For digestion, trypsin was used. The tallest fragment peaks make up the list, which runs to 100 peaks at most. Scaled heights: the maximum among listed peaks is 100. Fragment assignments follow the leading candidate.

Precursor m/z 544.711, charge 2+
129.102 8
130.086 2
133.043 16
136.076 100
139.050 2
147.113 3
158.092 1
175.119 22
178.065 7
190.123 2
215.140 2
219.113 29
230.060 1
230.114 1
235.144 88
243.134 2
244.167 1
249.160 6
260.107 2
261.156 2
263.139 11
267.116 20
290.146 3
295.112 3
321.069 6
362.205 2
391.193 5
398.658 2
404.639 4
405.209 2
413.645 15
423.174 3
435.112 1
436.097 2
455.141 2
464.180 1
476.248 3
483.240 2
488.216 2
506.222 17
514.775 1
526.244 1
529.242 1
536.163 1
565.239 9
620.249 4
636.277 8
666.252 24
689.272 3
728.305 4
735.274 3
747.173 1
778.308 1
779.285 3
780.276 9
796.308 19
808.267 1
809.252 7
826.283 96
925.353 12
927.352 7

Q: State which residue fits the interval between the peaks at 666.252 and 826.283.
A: Measured gap 160.031 versus residue mass 160.031: a match to cysteine (C) with carbamidomethylation.

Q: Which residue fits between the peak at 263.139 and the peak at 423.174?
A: Subtraction gives 160.035, which matches the residue mass of cysteine (C) with carbamidomethylation (160.031).

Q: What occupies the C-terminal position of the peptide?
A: Arginine, R.

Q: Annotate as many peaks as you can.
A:
136.08 imm. Y
826.28 y6
235.14 a2
666.25 y5
175.12 y1
506.22 y4
133.04 imm. C(cam)
413.65 y6 2+
925.35 y7
263.14 b2
809.25 y6-NH3
321.07 internal-C(cam)C(cam)
391.19 y3
404.64 y6-H2O 2+
423.17 b3
290.15 y2
260.11 internal-VC(cam)
488.22 y4-H2O
436.10 internal-C(cam)C(cam)N(deam)
158.09 y1-NH3
808.27 y6-H2O

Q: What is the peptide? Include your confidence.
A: {"YVC(cam)C(cam)N(deam)TDR": 0.99}

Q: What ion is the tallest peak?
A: m/z 136.076 is identified as imm. Y, representing the immonium ion of tyrosine.

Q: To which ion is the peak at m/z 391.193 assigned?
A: Peak m/z 391.193 -> y3: the last 3 residues (TDR), charge 1+.

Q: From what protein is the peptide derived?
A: Cytotoxin 2 (P01440, Naja naja), residues 51 to 58; the same sequence is also encoded elsewhere (other genes: 13).